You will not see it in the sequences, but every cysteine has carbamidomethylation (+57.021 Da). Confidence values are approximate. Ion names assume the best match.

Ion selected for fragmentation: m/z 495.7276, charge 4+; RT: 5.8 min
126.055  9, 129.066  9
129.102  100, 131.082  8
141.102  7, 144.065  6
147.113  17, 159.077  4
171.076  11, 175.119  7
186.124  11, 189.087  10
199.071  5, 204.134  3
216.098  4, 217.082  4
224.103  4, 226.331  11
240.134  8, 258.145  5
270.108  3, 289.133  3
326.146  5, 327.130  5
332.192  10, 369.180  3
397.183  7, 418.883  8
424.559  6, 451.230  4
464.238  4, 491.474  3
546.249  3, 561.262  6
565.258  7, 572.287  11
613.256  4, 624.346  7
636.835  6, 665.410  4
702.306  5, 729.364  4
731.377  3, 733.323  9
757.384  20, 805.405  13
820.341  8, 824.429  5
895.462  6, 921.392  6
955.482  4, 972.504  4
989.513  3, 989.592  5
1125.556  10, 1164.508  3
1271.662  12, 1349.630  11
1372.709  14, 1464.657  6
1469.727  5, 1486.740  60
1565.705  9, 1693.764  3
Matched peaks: 129.10 = y1-H2O+, 147.11 = y1+, 199.07 = b2-NH3+, 216.10 = b2+, 258.15 = y2-NH3+, 270.11 = b3-NH3+, 326.15 = b4-H2O+, 327.13 = b4-NH3+, 332.19 = y3+, 397.18 = b5-H2O+, 491.47 = p-NH3++++, 546.25 = y16+++, 561.26 = y5+, 565.26 = y17+++, 613.26 = b7-H2O+, 820.34 = y8+, 921.39 = y9+, 1164.51 = y11+, 1349.63 = y13+, 1464.66 = y14+, 1565.71 = y15+, 1693.76 = y17+
Plausible peptides:
1) QSAGATN(deam)GKDKTSGDNDGQK (0.98)
Modifications: deamidation on N7 | Error: -0.8 ppm | Intensity explained: 40% | Protein match: Calmodulin regulator protein PCP4 (Pcp4, P63055) | Residues: 5-24 | Taxon: Rattus norvegicus | Stretches of unproven order: Q1-S2, G8-K9, D10-K11, S13-D15, N16-D17, G18-Q19

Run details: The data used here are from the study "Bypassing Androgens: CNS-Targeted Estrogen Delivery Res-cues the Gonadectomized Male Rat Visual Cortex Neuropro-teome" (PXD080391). Source organism: Rattus norvegicus. Recorded for this sample: strain: Brown Norway; material: visual cortex; treatment: orchiectomy. Enzyme used for proteolysis: trypsin. The instrument used was Orbitrap Exploris 480.